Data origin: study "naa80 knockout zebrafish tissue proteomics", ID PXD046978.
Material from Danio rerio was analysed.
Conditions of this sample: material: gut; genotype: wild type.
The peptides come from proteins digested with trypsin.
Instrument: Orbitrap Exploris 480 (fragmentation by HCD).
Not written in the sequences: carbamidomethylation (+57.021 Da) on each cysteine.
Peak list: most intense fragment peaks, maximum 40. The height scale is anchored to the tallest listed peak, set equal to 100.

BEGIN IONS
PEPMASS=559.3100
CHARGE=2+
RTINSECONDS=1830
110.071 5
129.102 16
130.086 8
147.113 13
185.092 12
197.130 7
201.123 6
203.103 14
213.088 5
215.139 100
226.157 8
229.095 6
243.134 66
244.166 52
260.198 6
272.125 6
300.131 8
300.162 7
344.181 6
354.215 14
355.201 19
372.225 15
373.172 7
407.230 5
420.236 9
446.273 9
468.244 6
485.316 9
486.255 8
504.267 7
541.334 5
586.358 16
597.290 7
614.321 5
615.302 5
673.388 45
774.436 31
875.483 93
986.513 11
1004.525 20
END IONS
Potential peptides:
1) LETTSTIQPK | 99%
Intensity explained: 81%; Protein's organism: Danio rerio; Precursor neutral mass: 1116.605 Da
Fragment ions: 215.139: a2, 875.483: y8, 243.134: b2, 244.166: y2, 673.388: y6, 774.436: y7, 1004.525: y9, 355.201: y3-NH3, 129.102: y1-H2O, 586.358: y5, 372.225: y3, 354.215: y3-H2O, 203.103: int. TT, 147.113: y1, 185.092: int. TT-H2O, 986.513: y9-H2O, 130.086: y1-NH3, 226.157: y2-H2O, 344.181: b3, 615.302: b6-H2O